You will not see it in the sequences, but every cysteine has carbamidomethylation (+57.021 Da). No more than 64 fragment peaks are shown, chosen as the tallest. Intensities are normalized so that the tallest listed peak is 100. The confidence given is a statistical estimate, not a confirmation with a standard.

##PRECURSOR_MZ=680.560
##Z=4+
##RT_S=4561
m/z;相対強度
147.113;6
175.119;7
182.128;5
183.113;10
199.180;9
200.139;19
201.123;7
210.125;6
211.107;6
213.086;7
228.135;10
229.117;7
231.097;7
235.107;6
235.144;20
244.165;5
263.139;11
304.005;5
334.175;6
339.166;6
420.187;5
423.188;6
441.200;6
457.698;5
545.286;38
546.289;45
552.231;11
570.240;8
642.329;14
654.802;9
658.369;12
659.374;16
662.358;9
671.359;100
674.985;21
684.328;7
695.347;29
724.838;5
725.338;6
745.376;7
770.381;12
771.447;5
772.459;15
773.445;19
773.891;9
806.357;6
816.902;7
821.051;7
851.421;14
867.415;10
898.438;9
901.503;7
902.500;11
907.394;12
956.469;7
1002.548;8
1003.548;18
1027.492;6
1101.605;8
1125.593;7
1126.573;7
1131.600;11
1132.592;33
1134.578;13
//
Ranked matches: {"EEPRVPWMEQEGPEYWDRETR": "60%", "anything else": "40%"}
What each peak is: 175.119 y1 | 654.802 y10^2+ | 821.051 y19^3+ | 231.097 a2

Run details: The specimen is from Bos taurus. Testis tissue homogenized, digested with PreOmics iST kit; label-free DDA on Q Exactive HF-X with M-Class UPLC, C18 column, 85 min gradient. Experimental condition: material: testes parenchyma. Proteins were cut into peptides with trypsin. Fragmented using HCD.